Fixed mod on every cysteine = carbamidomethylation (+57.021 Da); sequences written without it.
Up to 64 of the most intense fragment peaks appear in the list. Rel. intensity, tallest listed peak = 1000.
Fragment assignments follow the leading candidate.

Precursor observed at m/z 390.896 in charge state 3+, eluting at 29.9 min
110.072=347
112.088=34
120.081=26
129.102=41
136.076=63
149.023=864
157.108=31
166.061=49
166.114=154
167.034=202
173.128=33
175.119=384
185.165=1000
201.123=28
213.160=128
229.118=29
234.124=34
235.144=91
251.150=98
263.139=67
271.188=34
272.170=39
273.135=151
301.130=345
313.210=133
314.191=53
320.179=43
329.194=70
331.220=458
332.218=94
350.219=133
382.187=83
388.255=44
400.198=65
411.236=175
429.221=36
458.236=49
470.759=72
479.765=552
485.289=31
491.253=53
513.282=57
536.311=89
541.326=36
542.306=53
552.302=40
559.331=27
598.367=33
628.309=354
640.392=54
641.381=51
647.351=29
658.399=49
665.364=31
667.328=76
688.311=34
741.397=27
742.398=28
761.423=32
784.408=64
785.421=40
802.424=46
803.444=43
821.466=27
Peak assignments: y1 +R (175.119); y2 +R (331.220); y2(2+) (166.114); y4 +LD (559.331); y5 +V (658.399); y6 +Y (821.466); y6(2+) (411.236); y7(2+) +H (479.765); y7(3+) (320.179); y8(2+) +I (536.311); b2 +VI (213.160); b3 +H (350.219); b4 +Y (513.282); y1-18 (157.108); y2-18 (313.210); y2-17 (314.191); y3-17 (429.221); y4-18 (541.326); y4-17 (542.306); y5-18 (640.392); y7-18(2+) (470.759); a2 (185.165); a4 (485.289); int(LD-28) (201.123); int(LD) (229.118); int(YV-28) (235.144); int(IH) (251.150); int(YV) (263.139); int(HY-28) (273.135); int(HY) (301.130); int(HYV) (400.198); int(YVLD) (491.253); immonium H (110.072); immonium R-17 (112.088); immonium Y (136.076)
Hits:
  VIHYVLDRR (0.99)
Formula: C53H87N17O13; Monoisotopic mass: 1169.6669 Da; Bonds covered: 7 of 8; Source protein: CMP-N-acetylneuraminate-poly-alpha-2,8-sialyltransferase (ST8SIA4, Q92187); Position in protein: 107-115; Taxon: Homo sapiens; Order taken from the database: L6-D7

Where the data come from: Derived from Homo sapiens. Spectra were acquired by HCD fragmentation.